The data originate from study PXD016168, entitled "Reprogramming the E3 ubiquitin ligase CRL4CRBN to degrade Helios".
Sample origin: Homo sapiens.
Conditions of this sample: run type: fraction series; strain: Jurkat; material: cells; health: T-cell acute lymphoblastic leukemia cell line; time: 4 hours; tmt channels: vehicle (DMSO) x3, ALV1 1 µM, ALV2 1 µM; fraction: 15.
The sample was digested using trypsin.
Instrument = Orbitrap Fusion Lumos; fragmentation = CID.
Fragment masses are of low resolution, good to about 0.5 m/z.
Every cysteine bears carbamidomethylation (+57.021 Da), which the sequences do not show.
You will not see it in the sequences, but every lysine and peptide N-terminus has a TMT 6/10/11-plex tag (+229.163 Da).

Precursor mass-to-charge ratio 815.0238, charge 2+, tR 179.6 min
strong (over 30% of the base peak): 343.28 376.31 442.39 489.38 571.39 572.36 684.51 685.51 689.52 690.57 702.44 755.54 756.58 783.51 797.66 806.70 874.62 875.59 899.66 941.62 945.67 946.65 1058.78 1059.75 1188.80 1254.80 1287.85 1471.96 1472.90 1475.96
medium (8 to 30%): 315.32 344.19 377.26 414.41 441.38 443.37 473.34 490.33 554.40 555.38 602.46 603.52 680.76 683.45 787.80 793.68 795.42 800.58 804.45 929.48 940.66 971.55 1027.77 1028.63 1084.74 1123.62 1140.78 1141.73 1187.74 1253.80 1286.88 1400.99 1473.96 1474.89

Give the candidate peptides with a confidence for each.
LVELAGQSLLK (0.99)

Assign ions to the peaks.
* 315.32 = a1
* 343.28 = b1
* 376.31 = y1
* 377.26 = y1+i
* 414.41 = a2
* 442.39 = b2
* 443.37 = b2+i
* 473.34 = y7²⁺
* 489.38 = y2
* 490.33 = y2+i
* 554.40 = b3-NH3
* 571.39 = b3
* 602.46 = y3
* 684.51 = b4
* 685.51 = b4+i
* 689.52 = y4
* 755.54 = b5
* 800.58 = y5-NH3
* 874.62 = y6
* 940.66 = b7
* 945.67 = y7
* 1027.77 = b8
* 1058.78 = y8
* 1123.62 = b9-NH3
* 1140.78 = b9
* 1187.74 = y9
* 1253.80 = b10
* 1286.88 = y10